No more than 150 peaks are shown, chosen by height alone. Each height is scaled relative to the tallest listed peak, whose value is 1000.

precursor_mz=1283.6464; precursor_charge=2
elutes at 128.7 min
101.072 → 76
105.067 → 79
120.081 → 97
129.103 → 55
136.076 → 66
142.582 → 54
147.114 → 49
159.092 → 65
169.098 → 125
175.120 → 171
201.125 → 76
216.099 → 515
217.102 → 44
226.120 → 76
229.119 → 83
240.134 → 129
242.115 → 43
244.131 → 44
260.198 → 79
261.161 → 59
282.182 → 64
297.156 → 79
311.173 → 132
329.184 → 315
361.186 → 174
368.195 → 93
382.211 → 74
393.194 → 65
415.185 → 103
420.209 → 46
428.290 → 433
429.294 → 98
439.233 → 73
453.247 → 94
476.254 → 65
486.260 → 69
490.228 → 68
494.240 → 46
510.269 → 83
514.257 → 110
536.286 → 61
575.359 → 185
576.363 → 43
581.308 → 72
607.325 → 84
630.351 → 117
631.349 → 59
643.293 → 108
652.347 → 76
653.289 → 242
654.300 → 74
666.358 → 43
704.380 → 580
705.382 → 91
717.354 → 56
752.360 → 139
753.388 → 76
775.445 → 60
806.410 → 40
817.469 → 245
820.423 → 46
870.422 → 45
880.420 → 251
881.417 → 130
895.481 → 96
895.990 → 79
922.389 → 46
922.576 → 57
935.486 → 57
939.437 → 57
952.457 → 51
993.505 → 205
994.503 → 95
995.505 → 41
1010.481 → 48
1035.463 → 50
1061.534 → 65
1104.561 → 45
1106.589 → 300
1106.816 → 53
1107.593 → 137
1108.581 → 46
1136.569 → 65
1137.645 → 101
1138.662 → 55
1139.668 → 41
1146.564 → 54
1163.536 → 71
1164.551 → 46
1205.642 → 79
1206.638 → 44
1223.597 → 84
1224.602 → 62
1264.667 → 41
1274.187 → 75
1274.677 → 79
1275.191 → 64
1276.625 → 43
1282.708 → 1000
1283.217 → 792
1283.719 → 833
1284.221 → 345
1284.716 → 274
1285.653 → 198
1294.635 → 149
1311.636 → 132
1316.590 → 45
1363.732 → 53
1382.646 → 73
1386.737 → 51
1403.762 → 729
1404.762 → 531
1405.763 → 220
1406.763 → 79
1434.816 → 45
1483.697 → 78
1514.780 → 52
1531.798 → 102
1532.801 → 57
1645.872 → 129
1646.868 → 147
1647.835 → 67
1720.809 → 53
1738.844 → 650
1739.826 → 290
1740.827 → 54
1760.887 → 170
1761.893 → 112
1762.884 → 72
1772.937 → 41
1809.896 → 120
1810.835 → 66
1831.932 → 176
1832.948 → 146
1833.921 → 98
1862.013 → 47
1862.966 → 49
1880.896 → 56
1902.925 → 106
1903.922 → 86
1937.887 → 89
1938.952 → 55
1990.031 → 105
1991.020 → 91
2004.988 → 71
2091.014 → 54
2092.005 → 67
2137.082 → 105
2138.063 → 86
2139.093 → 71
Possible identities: {"SQIFSTAADNQPTVLIQVYEGER": "99%"}
Mods: none; Formula: C112H176N30O39; Monoisotopic mass: 2565.2711 Da; Error: +2.8 ppm; Matched intensity: 34%; Cleavages seen: 17 of 22; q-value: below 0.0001; Protein: Endoplasmic reticulum chaperone BIP (KAR2, A0A1D8PG96); Protein positions: 467-489; Organism: Candida albicans; Measured neutral mass: 2565.278 Da
Assigned peaks:
175.120 y1
361.186 y3
490.228 y4
653.289 y5
752.360 y6
880.420 y7
993.505 y8
1106.589 y9
1205.642 y10
1403.762 y12
1531.798 y13
1645.872 y14
1760.887 y15
1831.932 y16
216.099 b2
329.184 b3
476.254 b4
806.410 b8
1163.536 b11
1386.737 y12-NH3
1514.780 y13-NH3
311.173 b3-H2O
717.354 b7-H2O
226.120 int TAA-H2O
244.131 int TAA
101.072 imm. Q
120.081 imm. F
136.076 imm. Y
217.102 b2 isotope
881.417 y7 isotope
994.503 y8 isotope
995.505 y8 2nd isotope
1107.593 y9 isotope
1206.638 y10 isotope
1404.762 y12 isotope
1405.763 y12 2nd isotope
1406.763 y12 3rd isotope
1532.801 y13 isotope
1646.868 y14 isotope
1761.893 y15 isotope
1762.884 y15 2nd isotope
1832.948 y16 isotope

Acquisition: The sample derives from Candida albicans. Sample conditions: material: isolated mitochondria; extract: FASP trypsin digest. For digestion, trypsin was used. Mass spectrometer LTQ Orbitrap Elite, fragmentation HCD.